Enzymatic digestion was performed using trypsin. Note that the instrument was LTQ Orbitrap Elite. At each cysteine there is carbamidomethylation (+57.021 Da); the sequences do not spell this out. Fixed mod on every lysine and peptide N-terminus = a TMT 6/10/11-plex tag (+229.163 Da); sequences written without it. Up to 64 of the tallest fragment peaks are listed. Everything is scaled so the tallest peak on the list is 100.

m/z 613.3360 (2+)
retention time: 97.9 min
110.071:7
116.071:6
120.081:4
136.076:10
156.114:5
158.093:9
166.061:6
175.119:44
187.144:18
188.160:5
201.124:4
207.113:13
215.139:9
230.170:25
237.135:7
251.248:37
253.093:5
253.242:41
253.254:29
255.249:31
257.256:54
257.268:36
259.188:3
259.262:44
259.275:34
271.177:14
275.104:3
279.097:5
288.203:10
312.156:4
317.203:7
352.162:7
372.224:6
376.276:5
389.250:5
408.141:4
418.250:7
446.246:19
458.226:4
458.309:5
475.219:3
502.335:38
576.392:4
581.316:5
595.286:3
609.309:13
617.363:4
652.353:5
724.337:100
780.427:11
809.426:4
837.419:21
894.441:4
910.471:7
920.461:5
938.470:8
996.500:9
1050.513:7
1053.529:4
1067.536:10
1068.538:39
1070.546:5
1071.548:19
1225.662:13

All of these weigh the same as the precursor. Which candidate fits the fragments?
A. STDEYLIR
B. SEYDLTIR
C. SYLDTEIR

Final answer: B, SEYDLTIR. Matched b and y ions: 5 for A, 12 for B and 5 for C.

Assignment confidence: very strong, 99%
Annotation:
724.34 → b4
175.12 → y1
502.34 → y4
230.17 → whole tag
837.42 → b5
446.25 → b2
271.18 → y2-NH3
1225.66 → precursor
609.31 → b3
780.43 → y6
136.08 → imm(Y)
288.20 → y2
158.09 → y1-NH3
938.47 → b6
317.20 → b1
418.25 → a2
910.47 → a6
372.22 → y3-NH3
920.46 → b6-H2O
389.25 → y3
581.32 → a3
809.43 → a5
617.36 → y5
408.14 → int EYD